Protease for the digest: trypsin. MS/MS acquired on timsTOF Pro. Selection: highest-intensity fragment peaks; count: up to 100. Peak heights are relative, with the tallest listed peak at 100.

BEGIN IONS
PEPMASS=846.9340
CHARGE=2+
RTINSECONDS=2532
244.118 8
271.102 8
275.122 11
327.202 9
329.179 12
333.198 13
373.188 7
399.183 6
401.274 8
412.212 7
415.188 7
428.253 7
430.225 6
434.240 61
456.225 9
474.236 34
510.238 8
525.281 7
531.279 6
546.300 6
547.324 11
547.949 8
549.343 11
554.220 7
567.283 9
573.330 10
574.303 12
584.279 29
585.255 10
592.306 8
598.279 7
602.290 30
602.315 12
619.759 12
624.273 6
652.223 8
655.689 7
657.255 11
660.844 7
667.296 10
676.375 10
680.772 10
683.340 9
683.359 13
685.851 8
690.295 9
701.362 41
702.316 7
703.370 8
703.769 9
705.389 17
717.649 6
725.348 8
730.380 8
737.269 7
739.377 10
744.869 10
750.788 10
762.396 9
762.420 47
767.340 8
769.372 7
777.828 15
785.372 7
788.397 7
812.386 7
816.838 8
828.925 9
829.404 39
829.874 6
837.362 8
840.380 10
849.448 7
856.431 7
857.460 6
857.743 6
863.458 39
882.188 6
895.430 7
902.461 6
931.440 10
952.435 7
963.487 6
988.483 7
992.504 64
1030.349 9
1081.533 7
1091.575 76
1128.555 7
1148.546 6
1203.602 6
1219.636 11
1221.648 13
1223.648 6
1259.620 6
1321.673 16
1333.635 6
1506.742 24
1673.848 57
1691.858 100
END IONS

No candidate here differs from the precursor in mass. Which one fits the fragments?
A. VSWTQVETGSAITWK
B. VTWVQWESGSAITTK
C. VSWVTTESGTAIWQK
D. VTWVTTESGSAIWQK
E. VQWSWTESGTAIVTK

A, namely VSWTQVETGSAITWK.

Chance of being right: 99%
Annotation: 333.198 (y(2) +WK), 434.240 (y(3) +T), 547.324 (y(4) +I), 705.389 (y(6) +SA), 762.420 (y(7) +G), 863.458 (y(8) +T), 992.504 (y(9) +E), 1091.575 (y(10) +V), 546.300 (y(10)^2), 1219.636 (y(11) +Q), 660.844 (y(12)^2 +T), 1506.742 (y(13) +W), 373.188 (b(3) +VSW), 474.236 (b(4) +T), 602.290 (b(5) +Q), 701.362 (b(6) +V), 931.440 (b(8) +ET), 988.483 (b(9) +G), 1259.620 (b(12) +SAI), 744.869 (y(13)-H2O^2), 788.397 (y(14)-H2O^2), 456.225 (b(4)-H2O), 584.279 (b(5)-H2O), 585.255 (b(5)-NH3), 683.359 (b(6)-H2O), 812.386 (b(7)-H2O), 574.303 (a(5))